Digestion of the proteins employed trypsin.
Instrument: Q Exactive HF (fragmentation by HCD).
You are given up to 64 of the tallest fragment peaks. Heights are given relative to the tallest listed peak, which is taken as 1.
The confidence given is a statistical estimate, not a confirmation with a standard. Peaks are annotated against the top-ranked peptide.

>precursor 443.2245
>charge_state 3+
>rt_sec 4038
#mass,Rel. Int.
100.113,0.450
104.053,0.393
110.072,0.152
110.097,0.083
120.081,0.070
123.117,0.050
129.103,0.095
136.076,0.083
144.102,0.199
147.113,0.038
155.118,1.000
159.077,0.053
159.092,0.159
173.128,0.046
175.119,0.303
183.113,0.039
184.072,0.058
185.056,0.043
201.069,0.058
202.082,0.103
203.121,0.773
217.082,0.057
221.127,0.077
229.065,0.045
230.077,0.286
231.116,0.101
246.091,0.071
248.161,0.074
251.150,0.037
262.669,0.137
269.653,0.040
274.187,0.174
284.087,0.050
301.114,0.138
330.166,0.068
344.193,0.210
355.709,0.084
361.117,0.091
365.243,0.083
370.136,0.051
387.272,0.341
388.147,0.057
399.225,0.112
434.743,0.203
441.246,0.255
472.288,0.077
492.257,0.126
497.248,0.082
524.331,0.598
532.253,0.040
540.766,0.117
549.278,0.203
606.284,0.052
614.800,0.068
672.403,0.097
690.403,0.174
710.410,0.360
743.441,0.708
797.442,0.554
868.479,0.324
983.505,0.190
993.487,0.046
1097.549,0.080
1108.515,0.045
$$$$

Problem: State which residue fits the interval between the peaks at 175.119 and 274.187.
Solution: Gap: 99.068 | Match: valine (V) | Residue mass: 99.068

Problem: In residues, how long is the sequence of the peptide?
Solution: Peptide length = 11 residues.

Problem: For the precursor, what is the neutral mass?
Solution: Using (m/z − 1.00728) × 3, the mass is 1326.652 Da.

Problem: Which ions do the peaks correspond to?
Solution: 175.119 y1+ +R | 274.187 y2+ +V | 387.272 y3+ +L | 524.331 y4+ +H | 262.669 y4++ | 710.410 y5+ +W | 355.709 y5++ | 797.442 y6+ +S | 399.225 y6++ | 868.479 y7+ +A | 434.743 y7++ | 983.505 y8+ +D | 492.257 y8++ | 1097.549 y9+ +N | 549.278 y9++ | 614.800 y10++ +M | 231.116 b2+ +VM | 540.766 y9-NH3++ | 606.284 y10-NH3++ | 203.121 a2+ | 159.077 internal AS | 202.082 internal ND-CO | 230.077 internal ND | 246.091 internal MN | 251.150 internal HL | 301.114 internal NDA | 361.117 internal MND | 388.147 internal NDAS | 104.053 imm M | 110.072 imm H | 159.092 imm W

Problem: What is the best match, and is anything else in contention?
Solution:
* VMNDASWHLVR - 99%